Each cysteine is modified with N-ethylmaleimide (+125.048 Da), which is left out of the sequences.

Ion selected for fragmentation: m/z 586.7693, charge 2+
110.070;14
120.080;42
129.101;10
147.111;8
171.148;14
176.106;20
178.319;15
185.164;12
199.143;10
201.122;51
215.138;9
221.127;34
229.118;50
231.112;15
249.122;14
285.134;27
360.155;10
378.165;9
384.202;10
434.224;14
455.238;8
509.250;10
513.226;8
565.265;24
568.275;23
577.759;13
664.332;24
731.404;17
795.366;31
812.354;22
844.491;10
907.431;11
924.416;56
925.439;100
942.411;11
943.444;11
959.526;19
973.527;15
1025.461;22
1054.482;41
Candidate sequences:
  FTEMVMTEGK: 99%
Modified residues: none
Formula: C50H81N11O17S2
Calculated mass: 1171.5253 Da
Matched intensity: 38%
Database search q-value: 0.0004
Observed mass: 1171.524 Da
Order not shown by the fragments: T7-G9
Peak labels:
120.080 immonium F
129.101 y1-H2O
147.111 y1
221.127 a2
231.112 b2-H2O
249.122 b2
360.155 b3-H2O
378.165 b3
434.224 y4
565.265 y5
577.759 precursor-H2O 2+
664.332 y6
795.366 y7
924.416 y8
1025.461 y9

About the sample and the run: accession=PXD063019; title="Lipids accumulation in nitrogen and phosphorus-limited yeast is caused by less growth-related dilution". Species listed for the study: Yarrowia lipolytica and Rhodotorula toruloides. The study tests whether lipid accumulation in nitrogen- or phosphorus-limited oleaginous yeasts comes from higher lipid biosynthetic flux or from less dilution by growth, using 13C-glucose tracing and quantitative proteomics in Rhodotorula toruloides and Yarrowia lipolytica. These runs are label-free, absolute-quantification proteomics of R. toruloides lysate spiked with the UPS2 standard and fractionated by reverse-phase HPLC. Digestion: trypsin. Method used for fragmentation: HCD.